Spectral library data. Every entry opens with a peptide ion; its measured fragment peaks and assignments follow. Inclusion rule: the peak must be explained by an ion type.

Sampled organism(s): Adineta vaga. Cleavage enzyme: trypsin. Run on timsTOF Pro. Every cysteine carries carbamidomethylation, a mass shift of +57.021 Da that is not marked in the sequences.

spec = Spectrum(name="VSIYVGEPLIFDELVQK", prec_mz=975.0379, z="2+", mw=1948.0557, mz_array=[282.182,300.192,364.186,435.262,445.246,449.205,463.255,534.331,544.315,562.327,616.370,619.347,720.394,730.383,748.391,878.464,991.550,1104.626,1201.683,1330.721,1387.746,1486.815,1649.883,1762.969], intensity_array=[121,91,145,194,118,75,615,199,171,381,142,146,156,312,565,369,127,101,999,128,585,113,318,91], ion=["b3-H2O+","b3+","int SIY","a4+","b4-H2O+","int YVGE","b4+","a5+","b5-H2O+","b5+","y5+","b6+","a7+","b7-H2O+","b7+","y7+","y8+","y9+","y10+","y11+","y12+","y13+","y14+","y15+"])
Posterior probability: 0.99

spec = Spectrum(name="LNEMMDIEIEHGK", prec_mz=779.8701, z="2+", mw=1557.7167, mz_array=[228.135,341.196,357.178,470.236,488.222,489.205,583.320,602.236,666.309,712.361,825.449,940.476,1071.517,1202.554,1331.603,1445.650,1558.724], intensity_array=[149,95,443,270,102,101,158,165,103,465,305,579,574,572,253,261,999], ion=["b2+","y3+","b3+","y4+","b4+","int MDIE","y5+","b5-NH3+","y11++","y6+","y7+","y8+","y9+","y10+","y11+","y12+","precursor+"])
Posterior probability: 0.99

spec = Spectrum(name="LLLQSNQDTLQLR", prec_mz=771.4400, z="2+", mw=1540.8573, mz_array=[288.201,340.261,399.236,416.267,468.319,592.808,601.810,630.395,658.351,706.378,745.418,797.450,873.477,987.523,1057.538,1074.551,1185.584,1202.611,1315.695,1428.781], intensity_array=[104,70,49,86,214,178,130,379,270,61,433,47,389,391,166,999,158,167,664,78], ion=["y2+","b3+","y3-NH3+","y3+","b4+","y10-H2O++","y10++","y5+","y11++","y12-NH3++","y6+","b7+","y7+","y8+","y9-NH3+","y9+","y10-NH3+","y10+","y11+","y12+"])
Posterior probability: 0.99

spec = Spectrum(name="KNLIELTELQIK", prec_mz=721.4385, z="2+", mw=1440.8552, mz_array=[260.198,339.203,341.222,356.231,388.259,441.320,452.289,469.315,470.262,501.337,581.335,598.352,630.383,683.446,694.416,711.444,731.430,812.484,844.513,913.530,923.506,941.530,955.543,973.559,1054.615,1086.642,1182.684,1199.725,1313.769,1441.867], intensity_array=[16,27,31,28,38,54,25,48,12,11,12,49,10,16,11,29,69,49,85,24,45,80,14,192,41,99,42,53,56,999], ion=["y2+","b3-NH3+","int NLI","b3+","y3+","a4+","b4-NH3+","b4+","int NLIE","y4+","b5-NH3+","b5+","y5+","a6+","b6-NH3+","b6+","y6+","b7+","y7+","a8+","b8-H2O+","b8+","y8-H2O+","y8+","b9+","y9+","b10+","y10+","y11+","precursor+"])
Posterior probability: 0.99

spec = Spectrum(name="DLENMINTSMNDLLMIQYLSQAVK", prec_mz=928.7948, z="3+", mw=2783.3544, mz_array=[445.278,468.760,472.203,532.308,575.248,590.827,603.245,645.394,699.306,716.329,808.457,830.371,918.472,919.492,931.419,936.517,1049.599,1091.568,1180.639,1293.729,1361.536,1378.567,1474.624,1491.649,1586.711,2122.965], intensity_array=[98,58,234,422,93,69,527,473,116,447,775,134,138,132,161,999,643,102,488,175,181,234,134,232,106,56], ion=["y4+","y8++","b4+","y5+","a5+","y10++","b5+","y6+","b6-NH3+","b6+","y7+","b7+","y16-H2O++","y8-NH3+","b8+","y8+","y9+","y19++","y10+","y11+","b12-NH3+","b12+","b13-NH3+","b13+","b14-H2O+","b18-NH3+"])
Posterior probability: 0.99